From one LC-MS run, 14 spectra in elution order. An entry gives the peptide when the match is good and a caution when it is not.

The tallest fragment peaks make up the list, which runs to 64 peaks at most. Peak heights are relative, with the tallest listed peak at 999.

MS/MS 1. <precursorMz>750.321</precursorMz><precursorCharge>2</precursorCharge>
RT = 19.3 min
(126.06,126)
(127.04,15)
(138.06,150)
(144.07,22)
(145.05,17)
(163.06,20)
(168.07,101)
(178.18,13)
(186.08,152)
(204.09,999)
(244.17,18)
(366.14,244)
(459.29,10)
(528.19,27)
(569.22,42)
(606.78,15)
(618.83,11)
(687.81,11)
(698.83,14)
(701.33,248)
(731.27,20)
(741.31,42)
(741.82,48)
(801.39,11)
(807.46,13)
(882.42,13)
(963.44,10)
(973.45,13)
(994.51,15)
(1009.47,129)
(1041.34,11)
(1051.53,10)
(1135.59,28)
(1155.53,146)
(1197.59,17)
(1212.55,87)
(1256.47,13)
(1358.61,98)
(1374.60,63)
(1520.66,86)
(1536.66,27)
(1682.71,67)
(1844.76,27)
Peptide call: unidentified

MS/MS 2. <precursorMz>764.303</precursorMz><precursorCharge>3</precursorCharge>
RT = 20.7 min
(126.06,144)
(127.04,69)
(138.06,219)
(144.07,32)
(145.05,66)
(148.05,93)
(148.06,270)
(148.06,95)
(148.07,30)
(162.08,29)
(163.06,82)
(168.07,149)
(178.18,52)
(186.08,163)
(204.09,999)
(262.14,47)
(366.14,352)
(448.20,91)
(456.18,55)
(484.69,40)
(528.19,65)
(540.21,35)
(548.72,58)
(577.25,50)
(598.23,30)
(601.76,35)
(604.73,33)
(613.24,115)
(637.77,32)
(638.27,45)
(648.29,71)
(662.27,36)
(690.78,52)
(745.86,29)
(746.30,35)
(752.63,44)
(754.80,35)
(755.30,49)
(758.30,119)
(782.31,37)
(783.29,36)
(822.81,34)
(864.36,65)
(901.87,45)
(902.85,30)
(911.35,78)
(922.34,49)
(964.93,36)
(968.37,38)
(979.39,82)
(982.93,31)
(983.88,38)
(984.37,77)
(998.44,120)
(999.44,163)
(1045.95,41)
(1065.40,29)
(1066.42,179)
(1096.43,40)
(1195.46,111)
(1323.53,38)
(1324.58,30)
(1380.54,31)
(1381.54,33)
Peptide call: HQ[+0.9840]SEQ[+0.9840]GNQGQESDSEAEGEDK (very low, 30%); else HQ[+0.9840]SEQGN[+0.9840]QGQESDSEAEGEDK (very low, 15%); else HQ[+0.9840]SEQGNQ[+0.9840]GQESDSEAEGEDK (very low, 15%); else HQSEQ[+0.9840]GN[+0.9840]QGQESDSEAEGEDK (very low, 15%); else something else (very low, 25%)
The doubt is over which residue is modified.
Ions assigned, taking the likeliest candidate: y2 (262.14) | y4 (448.20) | y5 (577.25) | y6 (648.29) | y8 (864.36) | y9 (979.39) | y10 (1066.42) | y11 (1195.46) | y11^2 (598.23) | y12 (1323.53) | y12^2 (662.27) | y13 (1380.54) | y13^2 (690.78) | y14^2 (754.80) | b7 (783.29) | b8 (911.35) | b8^2 (456.18) | b9 (968.37) | b9^2 (484.69) | b10 (1096.43) | b10^2 (548.72) | b11^2 (613.24) | b17^2 (922.34) | b10-NH3^2 (540.21) | b11-NH3^2 (604.73) | a7 (755.30) | parent-H2O^3 (758.30) | y13 M+1 (1381.54)

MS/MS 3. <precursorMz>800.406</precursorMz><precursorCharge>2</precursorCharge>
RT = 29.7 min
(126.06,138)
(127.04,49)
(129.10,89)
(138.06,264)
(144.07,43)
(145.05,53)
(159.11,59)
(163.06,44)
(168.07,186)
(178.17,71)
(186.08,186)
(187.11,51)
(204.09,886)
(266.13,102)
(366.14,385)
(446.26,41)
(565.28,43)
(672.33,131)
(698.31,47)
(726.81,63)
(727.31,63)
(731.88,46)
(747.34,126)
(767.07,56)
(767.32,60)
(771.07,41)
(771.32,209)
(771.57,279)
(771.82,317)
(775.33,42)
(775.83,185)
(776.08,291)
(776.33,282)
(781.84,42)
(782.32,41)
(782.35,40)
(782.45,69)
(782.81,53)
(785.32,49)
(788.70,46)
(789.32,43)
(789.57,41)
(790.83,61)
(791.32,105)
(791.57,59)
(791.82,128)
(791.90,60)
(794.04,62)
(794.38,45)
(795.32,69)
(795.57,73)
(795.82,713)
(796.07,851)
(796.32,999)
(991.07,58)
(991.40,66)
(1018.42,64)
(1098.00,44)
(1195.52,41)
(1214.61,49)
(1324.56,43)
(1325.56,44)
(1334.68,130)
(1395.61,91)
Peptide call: no confident match

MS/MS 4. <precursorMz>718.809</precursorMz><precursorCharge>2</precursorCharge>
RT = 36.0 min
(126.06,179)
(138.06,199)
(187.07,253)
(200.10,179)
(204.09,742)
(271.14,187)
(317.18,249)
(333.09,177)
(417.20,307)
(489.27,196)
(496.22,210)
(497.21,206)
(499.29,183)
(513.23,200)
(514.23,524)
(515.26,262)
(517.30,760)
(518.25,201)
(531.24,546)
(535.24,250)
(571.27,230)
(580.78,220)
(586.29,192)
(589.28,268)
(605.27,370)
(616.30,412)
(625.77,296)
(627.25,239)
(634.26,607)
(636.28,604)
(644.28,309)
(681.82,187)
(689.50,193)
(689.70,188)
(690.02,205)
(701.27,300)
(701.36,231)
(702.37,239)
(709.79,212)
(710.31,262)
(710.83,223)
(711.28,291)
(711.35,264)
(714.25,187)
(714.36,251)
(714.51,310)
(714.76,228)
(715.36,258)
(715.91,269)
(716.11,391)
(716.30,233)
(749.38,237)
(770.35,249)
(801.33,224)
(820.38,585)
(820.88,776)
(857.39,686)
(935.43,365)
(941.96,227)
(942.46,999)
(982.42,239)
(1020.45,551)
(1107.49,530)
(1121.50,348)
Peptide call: GEEGEDAITGDTDK (fairly high, 85%); else something else (very low, 15%)
Ions assigned: y5 (535.24) | y6 (636.28) | y7 (749.38) | y9 (935.43) | y11 (1121.50) | y12^2 (625.77) | b2 (187.07) | b8 (801.33)

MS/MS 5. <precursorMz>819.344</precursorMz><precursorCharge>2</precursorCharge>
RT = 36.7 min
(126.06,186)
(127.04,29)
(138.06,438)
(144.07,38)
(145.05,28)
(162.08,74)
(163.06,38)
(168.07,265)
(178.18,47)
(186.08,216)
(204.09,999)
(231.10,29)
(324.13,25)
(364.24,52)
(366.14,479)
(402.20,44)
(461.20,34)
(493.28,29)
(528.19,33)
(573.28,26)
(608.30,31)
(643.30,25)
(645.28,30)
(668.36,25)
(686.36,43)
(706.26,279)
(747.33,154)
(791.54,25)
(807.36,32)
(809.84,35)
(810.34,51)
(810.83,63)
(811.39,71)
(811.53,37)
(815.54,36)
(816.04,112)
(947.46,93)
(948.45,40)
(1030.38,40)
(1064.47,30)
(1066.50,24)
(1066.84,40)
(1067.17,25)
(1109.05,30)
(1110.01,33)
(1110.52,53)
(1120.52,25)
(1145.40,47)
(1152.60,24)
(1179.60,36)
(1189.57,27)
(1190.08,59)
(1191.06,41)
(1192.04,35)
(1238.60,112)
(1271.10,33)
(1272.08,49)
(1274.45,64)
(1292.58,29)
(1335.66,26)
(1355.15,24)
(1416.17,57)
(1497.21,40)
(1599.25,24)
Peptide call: unknown

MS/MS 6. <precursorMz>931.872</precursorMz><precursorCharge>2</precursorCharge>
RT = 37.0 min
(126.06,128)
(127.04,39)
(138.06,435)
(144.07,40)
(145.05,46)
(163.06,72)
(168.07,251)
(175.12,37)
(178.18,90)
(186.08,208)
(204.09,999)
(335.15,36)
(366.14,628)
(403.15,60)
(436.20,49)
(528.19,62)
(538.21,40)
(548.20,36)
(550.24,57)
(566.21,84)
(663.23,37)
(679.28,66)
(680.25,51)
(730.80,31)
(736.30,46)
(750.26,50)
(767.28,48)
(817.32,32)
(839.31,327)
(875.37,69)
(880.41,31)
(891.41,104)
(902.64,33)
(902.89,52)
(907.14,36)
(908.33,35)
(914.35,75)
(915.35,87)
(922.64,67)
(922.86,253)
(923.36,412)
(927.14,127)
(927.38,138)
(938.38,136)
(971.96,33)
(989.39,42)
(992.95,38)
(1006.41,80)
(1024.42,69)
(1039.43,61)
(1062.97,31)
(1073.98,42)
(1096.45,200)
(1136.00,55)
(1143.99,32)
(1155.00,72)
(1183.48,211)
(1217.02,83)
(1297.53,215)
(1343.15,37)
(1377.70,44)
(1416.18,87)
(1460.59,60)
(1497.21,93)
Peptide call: GTDEYNSGTVC[+57.0215]ENTC[+57.0215]R (high, 99%)
Ions assigned: y1 (175.12) | y2 (335.15) | y3 (436.20) | y4 (550.24) | y5 (679.28) | y6 (839.31) | y7 (938.38) | y8 (1039.43) | y9 (1096.45) | y10 (1183.48) | y11 (1297.53) | y12 (1460.59) | y12^2 (730.80) | b4 (403.15) | b5 (566.21) | b6 (680.25) | b7 (767.28) | b10 (1024.42) | b5-H2O (548.20) | b6-NH3 (663.23) | b7-NH3 (750.26) | b9-NH3 (908.33) | b10-H2O (1006.41) | a5 (538.21) | parent-H2O^2 (922.86) | parent-NH3^2 (923.36)

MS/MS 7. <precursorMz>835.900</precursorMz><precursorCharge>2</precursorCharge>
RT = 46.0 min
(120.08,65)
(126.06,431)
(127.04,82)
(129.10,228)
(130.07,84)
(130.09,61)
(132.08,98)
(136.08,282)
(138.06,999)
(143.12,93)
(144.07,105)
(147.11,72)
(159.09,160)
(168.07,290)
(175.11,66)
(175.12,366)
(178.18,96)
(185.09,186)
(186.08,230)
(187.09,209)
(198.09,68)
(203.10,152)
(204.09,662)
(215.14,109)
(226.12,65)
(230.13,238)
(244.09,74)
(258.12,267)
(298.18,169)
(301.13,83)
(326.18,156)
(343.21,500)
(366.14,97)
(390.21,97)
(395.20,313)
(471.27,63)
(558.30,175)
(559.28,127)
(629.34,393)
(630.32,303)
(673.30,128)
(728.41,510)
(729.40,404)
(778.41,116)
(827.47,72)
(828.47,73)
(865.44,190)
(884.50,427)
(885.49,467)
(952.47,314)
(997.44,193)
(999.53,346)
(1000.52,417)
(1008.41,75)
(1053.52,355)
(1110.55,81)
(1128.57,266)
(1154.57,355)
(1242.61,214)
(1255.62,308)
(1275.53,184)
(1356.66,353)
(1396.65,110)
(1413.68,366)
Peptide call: AWGNNQ[+0.9840]DGVVASQPAR (fairly high, 90%)
Ions assigned: y1 (175.12) | y3 (343.21) | y4 (471.27) | y5 (558.30) | y6 (629.34) | y7 (728.41) | y8 (827.47) | y9 (884.50) | y10 (999.53) | y11 (1128.57) | y12 (1242.61) | y13 (1356.66) | y14 (1413.68) | b2 (258.12) | y3-NH3 (326.18) | y11-H2O (1110.55) | y14-NH3 (1396.65) | a2 (230.13) | immonium W (159.09) | y8 M+1 (828.47)

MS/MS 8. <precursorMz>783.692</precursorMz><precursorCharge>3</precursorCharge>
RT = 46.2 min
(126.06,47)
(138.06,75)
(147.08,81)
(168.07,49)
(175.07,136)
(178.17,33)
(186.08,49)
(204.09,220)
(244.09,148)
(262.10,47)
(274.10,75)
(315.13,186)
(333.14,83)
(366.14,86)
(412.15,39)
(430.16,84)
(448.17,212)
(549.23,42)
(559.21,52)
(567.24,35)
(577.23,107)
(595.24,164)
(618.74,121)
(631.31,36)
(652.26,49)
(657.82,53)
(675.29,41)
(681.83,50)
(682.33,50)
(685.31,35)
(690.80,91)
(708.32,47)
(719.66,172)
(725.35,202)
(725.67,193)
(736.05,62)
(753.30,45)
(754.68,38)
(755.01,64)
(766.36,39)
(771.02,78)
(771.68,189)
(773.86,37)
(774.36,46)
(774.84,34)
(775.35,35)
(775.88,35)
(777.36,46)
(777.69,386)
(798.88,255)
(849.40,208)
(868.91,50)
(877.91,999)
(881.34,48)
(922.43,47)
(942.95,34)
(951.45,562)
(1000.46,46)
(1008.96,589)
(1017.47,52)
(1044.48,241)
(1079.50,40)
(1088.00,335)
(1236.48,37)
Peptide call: SSSADFGTFSTSQ[+0.9840]SHQTASTVSK (low, 40%); else SSSADFGTFSTSQSHQ[+0.9840]TASTVSK (low, 40%); else something else (very low, 20%)
The doubt is over which residue is modified.
Ions assigned, taking the likeliest candidate: y12^2 (631.31) | y13^2 (681.83) | y14^2 (725.35) | y15^2 (798.88) | y16^2 (849.40) | y17^2 (877.91) | y18^2 (951.45) | y19^2 (1008.96) | y20^2 (1044.48) | y21^2 (1088.00) | y21^3 (725.67) | y22^3 (754.68) | b2 (175.07) | b3 (262.10) | b4 (333.14) | b5 (448.17) | b6 (595.24) | b7 (652.26) | b8 (753.30) | y17-H2O^2 (868.91) | y19-NH3^2 (1000.46) | b3-H2O (244.09) | b4-H2O (315.13) | b5-H2O (430.16) | b6-H2O (577.23) | a2 (147.08) | a6 (567.24) | parent-H2O^3 (777.69) | int SAD (274.10) | y13^2 M+1 (682.33) | y22^3 M+1 (755.01)

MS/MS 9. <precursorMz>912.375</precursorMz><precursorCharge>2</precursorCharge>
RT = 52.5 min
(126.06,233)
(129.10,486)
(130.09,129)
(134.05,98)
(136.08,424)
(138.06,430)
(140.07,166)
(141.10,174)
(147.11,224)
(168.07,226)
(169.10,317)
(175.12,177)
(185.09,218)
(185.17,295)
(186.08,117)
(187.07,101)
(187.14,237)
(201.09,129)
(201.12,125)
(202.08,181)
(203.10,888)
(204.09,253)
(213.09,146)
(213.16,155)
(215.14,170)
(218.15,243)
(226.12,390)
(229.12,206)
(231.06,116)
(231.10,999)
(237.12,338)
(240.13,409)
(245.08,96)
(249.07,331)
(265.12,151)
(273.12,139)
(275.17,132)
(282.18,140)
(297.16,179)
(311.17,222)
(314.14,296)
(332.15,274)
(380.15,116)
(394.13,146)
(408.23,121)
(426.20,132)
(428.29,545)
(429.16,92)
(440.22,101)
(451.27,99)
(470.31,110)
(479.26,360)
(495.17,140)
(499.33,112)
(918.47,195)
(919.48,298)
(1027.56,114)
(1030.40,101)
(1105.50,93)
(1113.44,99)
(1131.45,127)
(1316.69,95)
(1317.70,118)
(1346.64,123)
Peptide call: TETYDDYKDETTIDD (medium, 80%); else something else (very low, 20%)
Ions assigned: y1 (134.05) | y2 (249.07) | b2 (231.10) | b3 (332.15) | b9 (1131.45) | y2-H2O (231.06) | b2-H2O (213.09) | b3-H2O (314.14) | b9-H2O (1113.44) | a2 (203.10) | int TYD (380.15) | int YDD (394.13) | int TYDD (495.17) | immonium Y (136.08)

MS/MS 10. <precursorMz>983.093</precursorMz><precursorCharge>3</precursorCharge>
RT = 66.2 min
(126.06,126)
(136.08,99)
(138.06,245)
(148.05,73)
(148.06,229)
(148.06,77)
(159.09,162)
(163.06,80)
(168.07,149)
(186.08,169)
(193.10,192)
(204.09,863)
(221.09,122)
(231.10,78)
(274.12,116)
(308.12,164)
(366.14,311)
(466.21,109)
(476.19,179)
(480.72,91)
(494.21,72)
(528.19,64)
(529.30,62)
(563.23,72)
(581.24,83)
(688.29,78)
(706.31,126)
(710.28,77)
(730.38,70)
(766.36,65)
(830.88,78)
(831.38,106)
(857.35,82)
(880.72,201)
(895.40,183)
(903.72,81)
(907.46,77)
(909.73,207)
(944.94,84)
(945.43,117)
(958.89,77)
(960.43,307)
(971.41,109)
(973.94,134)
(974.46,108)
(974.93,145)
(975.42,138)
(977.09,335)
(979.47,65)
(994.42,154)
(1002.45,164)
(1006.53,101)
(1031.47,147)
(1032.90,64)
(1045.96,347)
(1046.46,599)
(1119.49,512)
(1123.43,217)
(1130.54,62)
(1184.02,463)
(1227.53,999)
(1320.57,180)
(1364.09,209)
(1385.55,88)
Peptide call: GYSWSQ[+0.9840]FSDVEENRTEAPEETEAER (high, 99%)
Ions assigned: y8 (960.43) | y8^2 (480.72) | y9 (1031.47) | y13^2 (766.36) | y14^2 (830.88) | y15^2 (895.40) | y16^2 (944.94) | y17^2 (1002.45) | y18^2 (1045.96) | y19^2 (1119.49) | y20^2 (1184.02) | y21^2 (1227.53) | y22^2 (1320.57) | y22^3 (880.72) | y23^2 (1364.09) | y23^3 (909.73) | b2 (221.09) | b3 (308.12) | b4 (494.21) | b5 (581.24) | b6 (710.28) | b7 (857.35) | b16^2 (958.89) | b17^2 (994.42) | b4-H2O (476.19) | b5-H2O (563.23) | a2 (193.10) | a4 (466.21) | parent-H2O^3 (977.09) | int TE (231.10) | int SW (274.12) | immonium Y (136.08) | immonium W (159.09) | y14^2 M+1 (831.38) | y16^2 M+1 (945.43) | y18^2 M+1 (1046.46)

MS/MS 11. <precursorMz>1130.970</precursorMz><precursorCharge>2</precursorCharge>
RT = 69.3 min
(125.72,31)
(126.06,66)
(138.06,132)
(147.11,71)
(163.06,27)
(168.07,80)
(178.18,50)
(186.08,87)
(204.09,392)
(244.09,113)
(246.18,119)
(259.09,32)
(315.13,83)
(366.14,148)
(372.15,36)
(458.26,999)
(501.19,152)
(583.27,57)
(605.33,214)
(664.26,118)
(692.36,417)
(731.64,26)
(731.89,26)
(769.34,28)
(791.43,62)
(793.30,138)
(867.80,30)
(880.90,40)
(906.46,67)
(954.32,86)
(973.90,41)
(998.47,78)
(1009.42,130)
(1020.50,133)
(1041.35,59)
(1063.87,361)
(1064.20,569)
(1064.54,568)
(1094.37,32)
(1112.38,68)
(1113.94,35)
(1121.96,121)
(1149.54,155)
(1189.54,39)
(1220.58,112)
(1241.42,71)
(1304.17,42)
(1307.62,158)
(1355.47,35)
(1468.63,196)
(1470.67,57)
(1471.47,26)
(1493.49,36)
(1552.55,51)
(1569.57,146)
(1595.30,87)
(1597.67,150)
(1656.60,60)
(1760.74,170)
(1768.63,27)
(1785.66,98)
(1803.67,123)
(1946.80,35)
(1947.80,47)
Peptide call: not identified

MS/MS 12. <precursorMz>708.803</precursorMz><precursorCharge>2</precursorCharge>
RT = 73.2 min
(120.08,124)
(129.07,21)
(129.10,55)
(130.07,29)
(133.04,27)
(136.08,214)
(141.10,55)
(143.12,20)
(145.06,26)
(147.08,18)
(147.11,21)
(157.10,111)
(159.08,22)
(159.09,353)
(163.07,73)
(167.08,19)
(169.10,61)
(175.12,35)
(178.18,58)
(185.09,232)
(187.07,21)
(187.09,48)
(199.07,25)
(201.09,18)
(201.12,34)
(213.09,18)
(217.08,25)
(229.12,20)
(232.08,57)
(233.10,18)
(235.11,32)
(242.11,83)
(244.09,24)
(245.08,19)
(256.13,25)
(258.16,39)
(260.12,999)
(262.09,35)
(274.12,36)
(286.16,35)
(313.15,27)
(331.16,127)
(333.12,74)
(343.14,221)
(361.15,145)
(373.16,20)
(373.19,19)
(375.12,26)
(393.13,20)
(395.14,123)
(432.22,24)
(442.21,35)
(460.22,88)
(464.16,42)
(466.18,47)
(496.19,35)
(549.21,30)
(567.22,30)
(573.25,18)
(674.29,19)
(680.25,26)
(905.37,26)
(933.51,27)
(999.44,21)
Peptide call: SSWVMTC[+57.0215]AYAPSG (fairly high, 90%)
Ions assigned: y2 (163.07) | y3 (260.12) | y4 (331.16) | b3 (361.15) | b4 (460.22) | y2-H2O (145.06) | y3-H2O (242.11) | y4-H2O (313.15) | b3-H2O (343.14) | b4-H2O (442.21) | b5-H2O (573.25) | b6-H2O (674.29) | b8-H2O (905.37) | a2 (147.08) | a4 (432.22) | int AP-CO (141.10) | int PS-CO (157.10) | int PS-H2O (167.08) | int AP (169.10) | int PS (185.09) | int C[+57.0215]A (232.08) | int MT (233.10) | int AY (235.11) | int APS (256.13) | int WV-CO (258.16) | int TC[+57.0215] (262.09) | int SW (274.12) | int WV (286.16) | int TC[+57.0215]A (333.12) | int SWV (373.19) | int MTC[+57.0215]-H2O (375.12) | int MTC[+57.0215] (393.13) | int C[+57.0215]AY (395.14) | int MTC[+57.0215]A (464.16) | int C[+57.0215]AYA (466.18) | int TC[+57.0215]AY (496.19) | immonium C(cam) (133.04) | immonium Y (136.08) | immonium W (159.09)

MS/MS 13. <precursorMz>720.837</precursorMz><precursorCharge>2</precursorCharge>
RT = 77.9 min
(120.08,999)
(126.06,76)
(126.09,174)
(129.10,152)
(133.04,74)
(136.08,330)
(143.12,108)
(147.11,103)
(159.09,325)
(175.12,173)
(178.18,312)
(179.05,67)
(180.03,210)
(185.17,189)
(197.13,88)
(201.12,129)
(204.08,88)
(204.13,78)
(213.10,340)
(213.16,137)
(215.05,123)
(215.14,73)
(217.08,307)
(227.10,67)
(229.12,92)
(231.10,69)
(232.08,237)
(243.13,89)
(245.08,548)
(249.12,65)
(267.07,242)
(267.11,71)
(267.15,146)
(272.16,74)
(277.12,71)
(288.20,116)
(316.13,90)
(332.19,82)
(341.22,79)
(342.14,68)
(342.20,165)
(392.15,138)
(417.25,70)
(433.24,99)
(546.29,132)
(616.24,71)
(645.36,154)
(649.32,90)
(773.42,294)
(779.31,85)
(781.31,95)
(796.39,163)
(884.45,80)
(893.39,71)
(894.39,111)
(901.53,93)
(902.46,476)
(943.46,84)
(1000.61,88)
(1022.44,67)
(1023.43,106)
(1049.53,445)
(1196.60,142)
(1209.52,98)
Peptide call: DEFFEQVEEIR (high, 99%)
Ions assigned: y1 (175.12) | y2 (288.20) | y3 (417.25) | y4 (546.29) | y5 (645.36) | y6 (773.42) | y7 (902.46) | y8 (1049.53) | y9 (1196.60) | b2 (245.08) | b3 (392.15) | y7-H2O (884.45) | a2 (217.08) | immonium F (120.08)

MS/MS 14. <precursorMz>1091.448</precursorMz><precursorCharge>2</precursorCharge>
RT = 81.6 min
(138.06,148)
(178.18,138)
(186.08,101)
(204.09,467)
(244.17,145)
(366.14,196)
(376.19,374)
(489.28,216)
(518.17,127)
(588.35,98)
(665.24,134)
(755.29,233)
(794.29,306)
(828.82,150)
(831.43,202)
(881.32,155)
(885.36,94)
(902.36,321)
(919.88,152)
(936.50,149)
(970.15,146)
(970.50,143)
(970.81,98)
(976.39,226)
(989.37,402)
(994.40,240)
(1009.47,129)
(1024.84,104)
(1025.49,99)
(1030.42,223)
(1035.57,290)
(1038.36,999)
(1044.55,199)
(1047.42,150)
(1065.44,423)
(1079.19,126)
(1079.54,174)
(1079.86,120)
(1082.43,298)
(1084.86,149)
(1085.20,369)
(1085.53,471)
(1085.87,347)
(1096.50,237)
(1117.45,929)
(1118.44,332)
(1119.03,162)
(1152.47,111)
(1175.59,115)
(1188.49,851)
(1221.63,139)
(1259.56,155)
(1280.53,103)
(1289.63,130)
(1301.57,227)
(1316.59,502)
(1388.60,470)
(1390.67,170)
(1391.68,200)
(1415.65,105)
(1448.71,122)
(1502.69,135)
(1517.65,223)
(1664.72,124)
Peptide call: no peptide assigned

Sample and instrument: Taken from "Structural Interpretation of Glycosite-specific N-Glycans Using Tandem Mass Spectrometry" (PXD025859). Sample details: organism: Mus musculus; material: brain; treatment: sialidase. Proteolysis: trypsin. Instrument and fragmentation method: Orbitrap Fusion Lumos, HCD.